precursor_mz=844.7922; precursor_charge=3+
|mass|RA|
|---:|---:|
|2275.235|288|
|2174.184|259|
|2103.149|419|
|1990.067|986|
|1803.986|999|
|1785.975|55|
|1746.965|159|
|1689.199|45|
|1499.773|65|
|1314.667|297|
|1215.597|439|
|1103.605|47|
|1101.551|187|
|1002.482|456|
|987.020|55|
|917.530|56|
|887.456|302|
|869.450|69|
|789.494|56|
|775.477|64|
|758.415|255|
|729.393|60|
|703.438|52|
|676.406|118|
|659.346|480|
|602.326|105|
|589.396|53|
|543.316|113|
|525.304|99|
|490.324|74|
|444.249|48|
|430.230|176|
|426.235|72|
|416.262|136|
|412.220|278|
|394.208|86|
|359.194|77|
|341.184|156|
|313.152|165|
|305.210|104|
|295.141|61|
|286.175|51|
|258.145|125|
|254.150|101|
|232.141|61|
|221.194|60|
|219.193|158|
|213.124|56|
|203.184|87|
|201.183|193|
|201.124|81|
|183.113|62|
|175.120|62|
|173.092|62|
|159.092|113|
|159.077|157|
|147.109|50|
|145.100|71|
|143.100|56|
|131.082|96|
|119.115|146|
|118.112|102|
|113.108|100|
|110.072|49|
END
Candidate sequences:
#1 (+144.10)-MGPLQGDGGPALGGADVAPRLSPVR 60%
#2 none of these 40%
Marked peaks:
mz,ion
175.120,y1
412.220,b3-H2O
430.230,b3
525.304,b4-H2O
543.316,b4
987.020,y21-NH3^2
1990.067,y21
2103.149,y22

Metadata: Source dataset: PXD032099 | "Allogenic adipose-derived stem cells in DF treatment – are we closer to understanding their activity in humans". Source species: Homo sapiens. The digestion used trypsin. Note that the instrument was Q Exactive. Where isotope peaks gave a fragment's charge, it was converted to its singly charged m/z.